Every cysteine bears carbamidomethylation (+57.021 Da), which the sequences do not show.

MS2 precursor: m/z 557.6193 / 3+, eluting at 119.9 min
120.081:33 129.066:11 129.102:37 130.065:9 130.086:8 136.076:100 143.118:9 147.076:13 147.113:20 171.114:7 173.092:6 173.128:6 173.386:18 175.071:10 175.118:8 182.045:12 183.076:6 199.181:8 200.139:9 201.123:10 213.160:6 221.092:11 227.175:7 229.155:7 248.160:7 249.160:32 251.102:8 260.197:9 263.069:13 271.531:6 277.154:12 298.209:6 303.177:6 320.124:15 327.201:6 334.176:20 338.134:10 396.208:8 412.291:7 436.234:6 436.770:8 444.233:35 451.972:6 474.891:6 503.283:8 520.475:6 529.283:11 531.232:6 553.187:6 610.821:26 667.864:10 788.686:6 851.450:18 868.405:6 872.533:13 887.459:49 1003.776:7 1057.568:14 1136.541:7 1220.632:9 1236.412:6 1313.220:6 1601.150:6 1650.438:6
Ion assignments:
- 129.102: y1-H2O
- 130.086: y1-NH3
- 136.076: imm Y
- 147.076: a2
- 147.113: y1
- 175.071: b2
- 248.160: y2
- 320.124: b3-H2O
- 334.176: internal LYG
- 338.134: b3
- 444.233: y7^2
- 529.283: y9^2
- 610.821: y10^2
- 887.459: y7
- 1057.568: y9
- 1220.632: y10
Assignment: SSYLYGLPHELYTK
Reliability: 99%
Modified residues: none
Formula: C79H115N17O23
Monoisotopic mass: 1669.8352 Da
Precursor error: +0.5 ppm
Matched intensity: 47%
Measured neutral mass: 1669.836 Da

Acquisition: Conditions of this sample: organism: human gut microbiota; material: fecal microbes (stool). Proteolysis: trypsin. Tandem mass spectra were obtained on Orbitrap Fusion by means of HCD fragmentation.